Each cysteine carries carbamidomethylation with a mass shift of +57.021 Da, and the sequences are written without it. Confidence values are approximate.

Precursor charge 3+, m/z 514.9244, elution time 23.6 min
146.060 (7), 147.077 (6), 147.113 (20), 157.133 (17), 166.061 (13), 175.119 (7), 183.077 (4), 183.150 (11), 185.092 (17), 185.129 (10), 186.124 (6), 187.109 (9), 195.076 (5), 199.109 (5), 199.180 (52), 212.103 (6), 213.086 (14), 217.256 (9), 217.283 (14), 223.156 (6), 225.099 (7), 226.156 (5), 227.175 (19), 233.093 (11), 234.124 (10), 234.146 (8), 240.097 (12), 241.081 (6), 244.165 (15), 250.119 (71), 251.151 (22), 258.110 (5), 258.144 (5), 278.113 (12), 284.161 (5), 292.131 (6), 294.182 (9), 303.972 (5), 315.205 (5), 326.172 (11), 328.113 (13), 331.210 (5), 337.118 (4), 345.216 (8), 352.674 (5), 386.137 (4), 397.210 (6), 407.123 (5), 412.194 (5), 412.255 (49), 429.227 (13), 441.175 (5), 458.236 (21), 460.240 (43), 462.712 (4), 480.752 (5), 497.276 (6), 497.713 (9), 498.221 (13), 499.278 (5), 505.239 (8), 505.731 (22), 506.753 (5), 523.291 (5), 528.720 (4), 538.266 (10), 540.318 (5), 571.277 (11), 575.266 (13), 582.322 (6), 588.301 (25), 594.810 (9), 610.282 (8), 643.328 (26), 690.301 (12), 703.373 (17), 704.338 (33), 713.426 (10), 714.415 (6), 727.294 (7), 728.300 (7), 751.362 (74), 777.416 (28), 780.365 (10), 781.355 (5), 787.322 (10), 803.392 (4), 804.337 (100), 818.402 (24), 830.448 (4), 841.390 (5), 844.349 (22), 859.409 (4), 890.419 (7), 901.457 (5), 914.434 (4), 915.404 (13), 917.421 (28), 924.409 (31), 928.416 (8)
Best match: EQPLDAGKPGAACTK
Reliability: 90%
Other candidates: none in contention
Modifications: only the fixed ones; Elemental formula: C64H107N19O23S; Monoisotopic mass: 1541.7508 Da; Share of listed intensity explained: 11%; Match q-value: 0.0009; Protein match: Transcription elongation factor A protein-like 4 (TCEAL4, A0AAA9TRF8); Taxon: Bos taurus; Precursor neutral mass: 1541.751 Da; Order taken from the database: E1-Q2, A6-K8, P9-T14
Annotated peaks:
- y1, 147.113
- y7, 704.338
- y7(2+), 352.674
- y10(2+), 480.752
- y11(2+), 538.266
- y12(2+), 594.810
- y13(2+), 643.328
- y13(3+), 429.227
- b2, 258.110
- b2-H2O, 240.097
- b2-NH3, 241.081
Likely interfering peptide: NYYQDTPK, 2+, precursor 514.74. Ions: y2 244.165, b2 278.113, y3 345.216, b3 441.175, y4 460.240, y5 588.301, y6 751.362, y7 914.434

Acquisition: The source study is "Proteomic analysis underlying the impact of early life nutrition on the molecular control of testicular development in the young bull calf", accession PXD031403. The origin of the sample is Bos taurus. Experimental condition: material: testes parenchyma. Enzyme: trypsin. MS2 spectra: HCD, acquired on Q Exactive.